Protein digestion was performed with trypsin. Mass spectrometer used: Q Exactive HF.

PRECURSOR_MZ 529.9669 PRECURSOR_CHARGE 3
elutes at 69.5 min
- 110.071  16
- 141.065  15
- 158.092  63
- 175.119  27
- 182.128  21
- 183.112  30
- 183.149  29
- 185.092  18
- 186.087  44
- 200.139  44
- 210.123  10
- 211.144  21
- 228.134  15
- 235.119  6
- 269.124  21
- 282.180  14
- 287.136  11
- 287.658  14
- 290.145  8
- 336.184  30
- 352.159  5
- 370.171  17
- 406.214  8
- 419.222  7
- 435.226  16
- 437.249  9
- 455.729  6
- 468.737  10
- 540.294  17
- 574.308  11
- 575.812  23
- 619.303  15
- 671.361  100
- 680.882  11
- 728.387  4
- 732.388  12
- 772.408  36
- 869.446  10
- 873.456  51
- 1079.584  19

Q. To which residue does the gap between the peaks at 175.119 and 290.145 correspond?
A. A difference of 115.026 is observed; it matches aspartate (D), residue mass 115.027.

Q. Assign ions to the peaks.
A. y1 (175.119); y2 (290.145); y5 (619.303); y6 (732.388); y7 (869.446); y7(2+) (435.226); y9 (1079.584); y9(2+) (540.294); y10(2+) (575.812); y12(2+) (680.882); b2 (228.134); y1-17 (158.092); b2-18 (210.123); a2 (200.139); internal PIA (282.180); H immonium (110.071)

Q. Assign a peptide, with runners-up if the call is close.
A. QVPIAPLHLSLEDR
Confidence in the match: confident

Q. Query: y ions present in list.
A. y1, y2, y5, y6, y7, y9, y10 and y12.

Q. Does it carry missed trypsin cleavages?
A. None present.

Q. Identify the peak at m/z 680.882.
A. Identity of m/z 680.882: y12(2+) - the last 12 residues (PIAPLHLSLEDR), charge 2+.

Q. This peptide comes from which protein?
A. Myosin phosphatase Rho-interacting protein (Mprip, P97434), residues 652 to 665; the same sequence is also encoded elsewhere (other genes: 2).